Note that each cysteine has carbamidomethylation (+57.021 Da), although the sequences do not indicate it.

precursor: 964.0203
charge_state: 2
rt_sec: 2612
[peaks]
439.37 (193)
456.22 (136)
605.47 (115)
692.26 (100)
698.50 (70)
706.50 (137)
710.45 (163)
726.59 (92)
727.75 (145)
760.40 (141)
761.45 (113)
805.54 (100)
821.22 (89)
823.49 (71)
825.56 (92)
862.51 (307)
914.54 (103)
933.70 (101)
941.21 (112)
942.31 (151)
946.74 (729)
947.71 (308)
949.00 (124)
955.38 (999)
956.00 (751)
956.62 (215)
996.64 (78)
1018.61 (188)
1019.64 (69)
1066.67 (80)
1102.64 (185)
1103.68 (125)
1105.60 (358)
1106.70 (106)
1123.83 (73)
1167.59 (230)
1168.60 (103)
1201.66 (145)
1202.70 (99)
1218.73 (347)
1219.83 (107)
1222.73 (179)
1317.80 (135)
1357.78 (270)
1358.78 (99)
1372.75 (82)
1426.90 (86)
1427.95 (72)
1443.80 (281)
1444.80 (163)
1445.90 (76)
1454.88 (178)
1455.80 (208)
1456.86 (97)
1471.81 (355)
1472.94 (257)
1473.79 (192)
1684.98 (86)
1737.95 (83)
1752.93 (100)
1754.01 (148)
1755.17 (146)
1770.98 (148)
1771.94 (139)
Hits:
1. RSLNVGVVGMGNMGVPIAR - 99%
Modifications: none
Formula: C81H143N27O23S2
Theoretical neutral mass: 1926.0292 Da
Backbone bonds with an ion: 8 of 18
Protein: Dehydrogenase-like protein (Tb03.27F10.410, Q57WY0)
Measured neutral mass: 1926.026 Da
Peak labels: y4 456.22, y9 914.54, y11 1102.64, y12 1201.66, y14 1357.78, y18 1770.98, b7 726.59, b8 825.56, b14 1372.75, b15 1471.81, b18 1752.93, y4-NH3 439.37, y18-NH3 1754.01, b10-NH3 996.64, b12-NH3 1167.59, b15-NH3 1454.88, a7 698.50, p-H2O++ 955.38, p-NH3++ 956.00, y11 isotope 1103.68, b12-NH3 isotope 1168.60, y12 isotope 1202.70, y14 isotope 1358.78, b15 isotope 1472.94, y18-NH3 isotope 1755.17, y18 isotope 1771.94

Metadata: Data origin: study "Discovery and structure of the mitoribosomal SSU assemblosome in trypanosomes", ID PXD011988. The sample material stems from Trypanosoma brucei brucei TREU927. Recorded for this sample: strain: TREU927; material: affinity-purified mitoribosomal small subunit assembly intermediate. Proteins were subjected to digestion with trypsin. Note that the instrument was LTQ Orbitrap Elite. Low-resolution MS/MS; allow 0.5 m/z on fragment masses.